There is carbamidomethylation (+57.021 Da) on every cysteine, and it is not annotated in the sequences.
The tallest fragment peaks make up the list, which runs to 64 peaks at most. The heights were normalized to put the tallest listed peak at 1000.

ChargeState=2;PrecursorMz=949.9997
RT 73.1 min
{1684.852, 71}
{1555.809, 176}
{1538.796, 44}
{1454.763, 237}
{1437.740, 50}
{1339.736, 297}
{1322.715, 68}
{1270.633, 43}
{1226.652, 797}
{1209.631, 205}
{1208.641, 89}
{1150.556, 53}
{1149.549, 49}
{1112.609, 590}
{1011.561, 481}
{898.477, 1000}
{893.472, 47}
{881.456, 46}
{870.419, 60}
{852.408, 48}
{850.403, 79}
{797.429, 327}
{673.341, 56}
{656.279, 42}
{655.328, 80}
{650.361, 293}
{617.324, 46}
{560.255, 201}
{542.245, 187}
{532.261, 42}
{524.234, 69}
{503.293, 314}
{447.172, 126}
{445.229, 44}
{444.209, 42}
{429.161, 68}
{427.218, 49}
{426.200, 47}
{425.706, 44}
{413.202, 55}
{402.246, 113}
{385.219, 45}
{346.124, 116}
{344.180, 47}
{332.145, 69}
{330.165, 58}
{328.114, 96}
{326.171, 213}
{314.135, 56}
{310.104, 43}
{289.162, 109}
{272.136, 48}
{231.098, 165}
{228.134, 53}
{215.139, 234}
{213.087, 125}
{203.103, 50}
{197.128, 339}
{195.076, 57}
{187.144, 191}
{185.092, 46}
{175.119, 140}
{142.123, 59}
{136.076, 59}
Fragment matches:
* 175.12 = y1
* 289.16 = y2
* 402.25 = y3
* 503.29 = y4
* 650.36 = y5
* 797.43 = y6
* 898.48 = y7
* 1011.56 = y8
* 1112.61 = y9
* 1226.65 = y10
* 1339.74 = y11
* 1454.76 = y12
* 1555.81 = y13
* 1684.85 = y14
* 215.14 = b2
* 344.18 = b3
* 445.23 = b4
* 560.26 = b5
* 673.34 = b6
* 272.14 = y2-NH3
* 385.22 = y3-NH3
* 881.46 = y7-NH3
* 1208.64 = y10-H2O
* 1209.63 = y10-NH3
* 1322.72 = y11-NH3
* 1437.74 = y12-NH3
* 1538.80 = y13-NH3
* 197.13 = b2-H2O
* 326.17 = b3-H2O
* 427.22 = b4-H2O
* 542.25 = b5-H2O
* 655.33 = b6-H2O
* 870.42 = b8-H2O
* 187.14 = a2
* 532.26 = a5
* 203.10 = int TE-CO
* 213.09 = int TE-H2O
* 228.13 = int LN
* 231.10 = int TE
* 314.14 = int TET-H2O
* 328.11 = int ETD-H2O
* 330.17 = int TDL
* 332.15 = int TET
* 346.12 = int ETD
* 444.21 = int TDLN
* 447.17 = int TETD
Peptide candidates:
1. LTETDLNTITFFTLNR, 0.99
Modified residues: none; Elemental formula: C85H135N21O28; Theoretical neutral mass: 1897.9785 Da; Mass error: +3.3 ppm; Share of listed intensity explained: 90%; Backbone bonds with an ion: 14 of 15

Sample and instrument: Protein digestion was performed with trypsin. Recorded with HCD fragmentation (instrument: Orbitrap Exploris 480).